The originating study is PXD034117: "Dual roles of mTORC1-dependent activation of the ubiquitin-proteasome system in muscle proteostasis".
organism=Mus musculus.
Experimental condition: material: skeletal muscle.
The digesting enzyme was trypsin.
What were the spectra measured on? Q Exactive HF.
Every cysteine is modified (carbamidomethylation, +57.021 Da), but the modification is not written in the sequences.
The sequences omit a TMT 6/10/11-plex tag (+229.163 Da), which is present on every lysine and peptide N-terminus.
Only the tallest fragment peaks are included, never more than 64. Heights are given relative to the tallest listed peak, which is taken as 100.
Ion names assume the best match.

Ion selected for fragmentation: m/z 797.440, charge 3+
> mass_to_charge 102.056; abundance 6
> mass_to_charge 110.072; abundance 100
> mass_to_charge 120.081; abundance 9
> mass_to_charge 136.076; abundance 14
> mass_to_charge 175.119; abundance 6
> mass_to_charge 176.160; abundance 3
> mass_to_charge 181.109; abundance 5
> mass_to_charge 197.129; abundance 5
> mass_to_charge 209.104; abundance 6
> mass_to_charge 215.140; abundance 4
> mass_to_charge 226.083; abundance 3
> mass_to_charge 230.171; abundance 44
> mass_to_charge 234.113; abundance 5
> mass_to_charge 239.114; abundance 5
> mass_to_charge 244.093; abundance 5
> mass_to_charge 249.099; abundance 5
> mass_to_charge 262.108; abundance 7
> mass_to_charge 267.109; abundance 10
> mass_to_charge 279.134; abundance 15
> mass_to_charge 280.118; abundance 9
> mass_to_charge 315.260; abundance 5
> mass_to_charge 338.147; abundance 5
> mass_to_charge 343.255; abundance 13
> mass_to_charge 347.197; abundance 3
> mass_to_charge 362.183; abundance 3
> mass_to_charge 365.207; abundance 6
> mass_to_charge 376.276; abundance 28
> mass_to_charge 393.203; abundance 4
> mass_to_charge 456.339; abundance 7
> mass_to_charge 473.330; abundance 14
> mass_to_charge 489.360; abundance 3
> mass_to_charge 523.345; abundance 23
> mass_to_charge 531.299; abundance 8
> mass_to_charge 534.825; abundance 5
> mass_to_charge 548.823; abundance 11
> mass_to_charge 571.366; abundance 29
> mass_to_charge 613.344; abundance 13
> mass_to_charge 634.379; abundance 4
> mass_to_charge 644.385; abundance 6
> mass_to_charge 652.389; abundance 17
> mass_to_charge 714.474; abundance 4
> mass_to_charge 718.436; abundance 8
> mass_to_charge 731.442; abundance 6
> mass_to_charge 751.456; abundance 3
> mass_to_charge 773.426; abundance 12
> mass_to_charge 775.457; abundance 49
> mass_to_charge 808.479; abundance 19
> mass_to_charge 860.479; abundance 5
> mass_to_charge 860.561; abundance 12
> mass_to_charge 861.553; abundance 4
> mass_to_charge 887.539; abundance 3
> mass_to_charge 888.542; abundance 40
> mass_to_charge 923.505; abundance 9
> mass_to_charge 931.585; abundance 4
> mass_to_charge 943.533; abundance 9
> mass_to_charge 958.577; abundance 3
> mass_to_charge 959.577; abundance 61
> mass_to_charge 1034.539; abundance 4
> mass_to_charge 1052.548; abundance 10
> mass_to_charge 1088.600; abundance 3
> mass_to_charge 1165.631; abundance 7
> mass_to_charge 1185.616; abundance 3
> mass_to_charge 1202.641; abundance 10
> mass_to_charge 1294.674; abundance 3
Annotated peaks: 102.056 imm E, 110.072 imm H, 120.081 imm F, 181.109 internal-AH-28, 209.104 internal-AH, 230.171 intact tag, 239.114 internal-HE-28, 249.099 internal-HE-18, 267.109 internal-HE, 315.260 a1, 338.147 internal-AHE, 343.255 b1, 376.276 y1, 456.339 b2, 523.345 y2, 548.823 b8^2, 571.366 b3, 613.344 b9^2, 634.379 y3-18, 652.389 y3, 718.436 b4, 751.456 y4, 775.457 b5, 808.479 y5, 888.542 b6, 923.505 y6, 931.585 a7, 959.577 b7, 1034.539 y7-18, 1052.548 y7, 1165.631 y8, 1294.674 y9
Top hit: LIDFGLAHEIEDGVEFK
Estimated confidence: high, 99%
Mods: only the fixed ones | Formula: C105[13C]8H174N22[15N]2O32 | Monoisotopic mass: 2389.2935 Da | Explained intensity: 74% | Residues whose order the peaks leave open: none